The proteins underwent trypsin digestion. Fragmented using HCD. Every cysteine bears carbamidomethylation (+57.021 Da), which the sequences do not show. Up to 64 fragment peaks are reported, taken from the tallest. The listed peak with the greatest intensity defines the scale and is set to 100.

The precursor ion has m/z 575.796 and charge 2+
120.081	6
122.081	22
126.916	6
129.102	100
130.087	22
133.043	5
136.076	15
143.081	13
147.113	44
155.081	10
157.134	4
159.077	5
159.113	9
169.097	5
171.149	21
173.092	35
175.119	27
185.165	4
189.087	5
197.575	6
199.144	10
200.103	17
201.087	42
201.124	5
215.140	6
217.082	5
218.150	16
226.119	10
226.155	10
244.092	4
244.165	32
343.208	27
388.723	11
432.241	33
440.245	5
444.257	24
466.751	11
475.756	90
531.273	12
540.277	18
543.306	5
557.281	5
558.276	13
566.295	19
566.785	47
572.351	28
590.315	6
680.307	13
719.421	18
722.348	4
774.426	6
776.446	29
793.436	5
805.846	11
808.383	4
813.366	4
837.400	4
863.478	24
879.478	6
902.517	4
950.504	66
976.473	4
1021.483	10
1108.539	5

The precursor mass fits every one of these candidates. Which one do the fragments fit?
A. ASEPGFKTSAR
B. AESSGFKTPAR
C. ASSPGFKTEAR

Answer B: AESSGFKTPAR.

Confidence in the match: 99%
Annotated peaks: immonium F 120.081; int PA 169.097; a2 173.092; y1 175.119; int ES-28 189.087; b2 201.087; int ES 217.082; y3 343.208; y7(2+) 388.723; y8(2+) 432.241; y4 444.257; y9-18(2+) 466.751; y9(2+) 475.756; y10-18(2+) 531.273; y10(2+) 540.277; p-18(2+) 566.785; y5 572.351; y6 719.421; y7 776.446; b8 808.383; y8 863.478; y9 950.504; b10 976.473